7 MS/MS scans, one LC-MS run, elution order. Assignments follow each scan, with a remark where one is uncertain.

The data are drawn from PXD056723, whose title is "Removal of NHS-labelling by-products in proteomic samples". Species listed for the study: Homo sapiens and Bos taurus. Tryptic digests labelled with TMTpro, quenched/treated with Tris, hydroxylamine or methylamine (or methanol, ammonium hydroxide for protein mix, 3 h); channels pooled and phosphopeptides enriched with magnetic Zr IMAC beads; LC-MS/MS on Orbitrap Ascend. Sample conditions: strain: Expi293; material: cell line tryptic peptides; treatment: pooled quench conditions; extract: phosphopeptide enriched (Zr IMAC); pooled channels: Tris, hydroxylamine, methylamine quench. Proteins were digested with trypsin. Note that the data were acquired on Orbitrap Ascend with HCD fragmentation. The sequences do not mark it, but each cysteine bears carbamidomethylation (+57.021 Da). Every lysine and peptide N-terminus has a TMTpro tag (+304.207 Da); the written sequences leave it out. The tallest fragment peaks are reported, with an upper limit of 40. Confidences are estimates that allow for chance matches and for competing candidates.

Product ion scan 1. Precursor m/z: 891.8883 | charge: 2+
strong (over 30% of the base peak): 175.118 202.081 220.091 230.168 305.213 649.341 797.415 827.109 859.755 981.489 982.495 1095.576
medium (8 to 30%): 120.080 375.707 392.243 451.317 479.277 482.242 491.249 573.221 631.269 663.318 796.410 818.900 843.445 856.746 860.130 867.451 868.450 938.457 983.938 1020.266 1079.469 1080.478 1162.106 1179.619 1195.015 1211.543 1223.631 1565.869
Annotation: 305.21 is whole tag; 202.08 is y2-18; 220.09 is y2; 981.49 is b7-98; 649.34 is b4-98; 796.41 is b5-98; 392.24 is b1; 479.28 is b2; 868.45 is b6-98 isotope; 573.22 is y5-18; 867.45 is b6-98; 1080.48 is b7 isotope; 1079.47 is b7; 120.08 is imm F
ID: SSTS(ph)FANIQENSN
Reliability: 0.70
Close rivals: SST(ph)SFANIQENSN (0.30)

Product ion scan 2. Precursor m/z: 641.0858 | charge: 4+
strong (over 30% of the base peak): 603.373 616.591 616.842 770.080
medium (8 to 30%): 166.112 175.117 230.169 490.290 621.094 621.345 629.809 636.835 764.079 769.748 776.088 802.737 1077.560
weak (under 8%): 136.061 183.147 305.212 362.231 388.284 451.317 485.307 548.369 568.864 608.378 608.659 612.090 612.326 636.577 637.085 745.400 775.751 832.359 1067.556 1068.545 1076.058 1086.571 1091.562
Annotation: 616.84 is parent-98^4+ isotope; 616.59 is parent-98^4+; 603.37 is b3; 629.81 is y10^2+; 175.12 is y1; 166.11 is y2^2+; 490.29 is b2; 636.84 is parent-17^4+; 305.21 is whole tag; 637.09 is parent-17^4+ isotope; 568.86 is b5^2+; 362.23 is b1; 636.58 is parent-18^4+; 832.36 is y6-17
ID: GQLTKS(ph)PLAQMEEERR
Reliability: 0.90
Matched intensity: 55%
Cleavages seen: 7 of 15
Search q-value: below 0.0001
Stretches of unproven order: T4-K5, P7-E14

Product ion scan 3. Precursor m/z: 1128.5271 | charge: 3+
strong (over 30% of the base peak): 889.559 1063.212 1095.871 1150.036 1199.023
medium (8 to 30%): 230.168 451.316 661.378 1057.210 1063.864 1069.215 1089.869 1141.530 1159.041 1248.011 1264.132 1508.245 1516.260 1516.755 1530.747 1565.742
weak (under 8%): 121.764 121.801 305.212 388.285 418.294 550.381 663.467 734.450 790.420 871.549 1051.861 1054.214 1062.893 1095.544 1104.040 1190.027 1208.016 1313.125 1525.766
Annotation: 1095.87 is parent-98^3+; 889.56 is y5; 1199.02 is b20-98^2+; 661.38 is b4; 451.32 is y1; 1248.01 is b20^2+; 550.38 is y2; 418.29 is b1; 305.21 is whole tag; 871.55 is y5-18; 663.47 is y3; 1313.13 is y21-98^2+; 790.42 is b5
ID: LGADES(ph)EEEGRRGSLS(ph)NAGDPEIVK
Reliability: 0.45
Close rivals: LGADES(ph)EEEGRRGS(ph)LSNAGDPEIVK (0.35); LGADESEEEGRRGS(ph)LS(ph)NAGDPEIVK (0.10)

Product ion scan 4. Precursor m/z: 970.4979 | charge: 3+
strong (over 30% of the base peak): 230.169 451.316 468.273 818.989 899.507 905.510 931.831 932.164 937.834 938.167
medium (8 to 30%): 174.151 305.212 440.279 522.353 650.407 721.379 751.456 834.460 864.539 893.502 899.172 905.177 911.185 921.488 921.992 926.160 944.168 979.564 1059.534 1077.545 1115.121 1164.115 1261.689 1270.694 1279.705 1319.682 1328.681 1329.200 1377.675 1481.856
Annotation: 468.27 is b1; 938.17 is parent-98^3+ isotope; 818.99 is y9^2+; 937.83 is parent-98^3+; 451.32 is y1; 305.21 is whole tag; 440.28 is a1; 921.49 is b6-98; 522.35 is y2; 864.54 is y5; 751.46 is y4; 650.41 is y3; 721.38 is b4-98; 979.56 is y6; 834.46 is b5-98
ID: YPSS(ph)ISSS(ph)PQKDLTQAK
Reliability: 0.35
Close rivals: YPS(ph)SISSS(ph)PQKDLTQAK (0.25); YPSSIS(ph)SS(ph)PQKDLTQAK (0.20); YPSSISS(ph)S(ph)PQKDLTQAK (0.05)

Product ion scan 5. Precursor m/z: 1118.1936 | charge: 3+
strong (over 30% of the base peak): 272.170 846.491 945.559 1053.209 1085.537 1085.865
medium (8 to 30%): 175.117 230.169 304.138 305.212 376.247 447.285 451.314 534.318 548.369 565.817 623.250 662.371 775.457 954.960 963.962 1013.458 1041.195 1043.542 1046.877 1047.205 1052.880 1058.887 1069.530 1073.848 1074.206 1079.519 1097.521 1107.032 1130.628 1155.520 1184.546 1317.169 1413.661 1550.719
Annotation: 1085.87 is parent-98^3+ isotope; 945.56 is b7; 272.17 is y2; 846.49 is b6; 1085.54 is parent-98^3+; 662.37 is b4; 376.25 is b1; 175.12 is y1; 775.46 is b5; 623.25 is y5; 305.21 is whole tag; 447.29 is b2; 534.32 is b3; 1097.52 is y12-98; 1413.66 is y16-98; 1155.52 is y24-98^2+; 1550.72 is y17-98; 1184.55 is y13-98
ID: AASQLAVPSTPLS(ph)PHSAASGTAAGSQPSS(ph)PR
Reliability: 0.35
Close rivals: AASQLAVPST(ph)PLSPHSAASGTAAGSQPSS(ph)PR (0.30); AASQLAVPS(ph)TPLSPHSAASGTAAGSQPSS(ph)PR (0.20)

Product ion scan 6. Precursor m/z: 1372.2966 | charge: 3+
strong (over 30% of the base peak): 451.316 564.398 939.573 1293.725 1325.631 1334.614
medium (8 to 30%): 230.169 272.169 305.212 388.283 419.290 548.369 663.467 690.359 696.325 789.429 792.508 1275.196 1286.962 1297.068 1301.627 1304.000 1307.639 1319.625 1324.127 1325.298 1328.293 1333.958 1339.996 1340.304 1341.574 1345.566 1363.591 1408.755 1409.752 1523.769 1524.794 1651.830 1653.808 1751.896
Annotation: 451.32 is y1; 1293.73 is y8; 564.40 is y2; 939.57 is y5; 663.47 is y3; 792.51 is y4; 789.43 is b4-98; 1651.83 is y11; 305.21 is whole tag; 1523.77 is y10; 690.36 is b3-98; 1408.76 is y9
ID: RCS(ph)VTSMESTVSS(ph)GTQTTVQDDPEQFEVIK
Reliability: 0.15
Close rivals: RCS(ph)VTSMESTVS(ph)SGTQTTVQDDPEQFEVIK (0.10); RCS(ph)VTSMES(ph)TVSSGTQTTVQDDPEQFEVIK (0.05); RCS(ph)VTSMESTVSSGTQT(ph)TVQDDPEQFEVIK (0.05)

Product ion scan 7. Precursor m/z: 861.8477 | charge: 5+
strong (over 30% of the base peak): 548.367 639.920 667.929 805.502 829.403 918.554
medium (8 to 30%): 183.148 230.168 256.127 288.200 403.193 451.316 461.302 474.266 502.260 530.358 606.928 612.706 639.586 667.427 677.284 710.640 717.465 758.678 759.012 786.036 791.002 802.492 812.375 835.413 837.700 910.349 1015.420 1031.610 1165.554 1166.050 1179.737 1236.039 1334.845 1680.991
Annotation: 667.93 is y7^2+; 918.55 is y12^2+; 805.50 is y5; 639.92 is b14^3+ isotope; 1334.85 is y7; 403.19 is internal PASF; 639.59 is b14^3+; 910.35 is b13^2+; 451.32 is y1; 502.26 is internal PASFV; 791.00 is y9^2+; 256.13 is internal PAS; 677.28 is b15^3+; 612.71 is y12^3+; 717.47 is y8^2+; 530.36 is internal PK; 1015.42 is b15^2+
ID: RHDSSGS(ph)GHS(ph)AFEPLVANGVPASFVPKPGSLK
Reliability: 0.20
Close rivals: RHDSS(ph)GSGHS(ph)AFEPLVANGVPASFVPKPGSLK (0.15); RHDS(ph)SGSGHS(ph)AFEPLVANGVPASFVPKPGSLK (0.15); RHDSS(ph)GS(ph)GHSAFEPLVANGVPASFVPKPGSLK (0.15)